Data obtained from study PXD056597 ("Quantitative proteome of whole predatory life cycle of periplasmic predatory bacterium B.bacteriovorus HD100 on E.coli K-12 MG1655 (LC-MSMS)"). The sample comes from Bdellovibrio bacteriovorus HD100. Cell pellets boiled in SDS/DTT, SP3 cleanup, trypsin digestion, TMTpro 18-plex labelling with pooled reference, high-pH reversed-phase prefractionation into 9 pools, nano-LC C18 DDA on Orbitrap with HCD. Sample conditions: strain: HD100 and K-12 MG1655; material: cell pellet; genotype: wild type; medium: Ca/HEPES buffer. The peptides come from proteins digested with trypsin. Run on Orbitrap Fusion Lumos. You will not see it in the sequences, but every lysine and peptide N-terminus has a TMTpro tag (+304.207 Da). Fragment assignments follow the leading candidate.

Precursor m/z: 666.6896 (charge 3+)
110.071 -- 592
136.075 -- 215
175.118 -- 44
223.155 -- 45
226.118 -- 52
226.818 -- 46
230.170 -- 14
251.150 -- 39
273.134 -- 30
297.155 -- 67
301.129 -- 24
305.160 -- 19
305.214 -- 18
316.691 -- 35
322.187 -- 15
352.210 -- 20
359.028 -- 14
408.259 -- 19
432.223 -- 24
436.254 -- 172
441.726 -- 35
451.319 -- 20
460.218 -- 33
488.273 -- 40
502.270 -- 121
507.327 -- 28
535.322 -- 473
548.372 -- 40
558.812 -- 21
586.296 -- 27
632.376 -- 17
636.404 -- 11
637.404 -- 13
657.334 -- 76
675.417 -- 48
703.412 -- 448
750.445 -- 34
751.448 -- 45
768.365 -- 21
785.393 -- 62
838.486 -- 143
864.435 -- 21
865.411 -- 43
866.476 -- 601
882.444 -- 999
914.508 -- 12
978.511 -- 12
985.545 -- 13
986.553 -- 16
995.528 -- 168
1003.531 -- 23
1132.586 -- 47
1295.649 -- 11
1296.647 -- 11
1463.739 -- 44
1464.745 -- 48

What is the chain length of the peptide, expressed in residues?
14 amino acid residues.

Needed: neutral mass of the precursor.
Applying (m/z − 1.00728) × 3 yields 1997.047 Da.

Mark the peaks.
- y1 +R, 175.118
- y2 +F, 322.187
- y4 +YT, 586.296
- y5 +A, 657.334
- y6 +Q, 785.393
- y7 +P, 882.444
- y7++, 441.726
- y8 +L, 995.528
- y9 +H, 1132.586
- y10 +Y, 1295.649
- y12 +PA, 1463.739
- b1 +M, 436.254
- b2 +V, 535.322
- b3 +P, 632.376
- b4 +A, 703.412
- b5 +Y, 866.476
- b6 +H, 1003.531
- b6++, 502.270
- b7++ +L, 558.812
- y2-NH3, 305.160
- y6-NH3, 768.365
- y7-H2O, 864.435
- y7-NH3, 865.411
- a1, 408.259
- a2, 507.327
- a4, 675.417
- int. HL-CO, 223.155
- int. PQ, 226.118
- int. HL, 251.150
- int. YH-CO, 273.134
- int. PQA, 297.155
- int. YH, 301.129
- int. PQAY, 460.218
- H immonium, 110.071
- Y immonium, 136.075
- cleaved tag, 305.214
- y10 M+1, 1296.647
- y12 M+1, 1464.745

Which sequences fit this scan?
MVPAYHLPQAYTFR (confidence 99%)

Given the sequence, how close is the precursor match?
Theoretical m/z 666.6912; mass error -2.4 ppm.

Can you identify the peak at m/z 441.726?
The peak at m/z 441.726 belongs to y7++, i.e. the last 7 residues (PQAYTFR), charge 2+.

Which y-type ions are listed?
y1, y2, y4, y5, y6, y7, y8, y9, y10 and y12.

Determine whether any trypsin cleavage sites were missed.
No.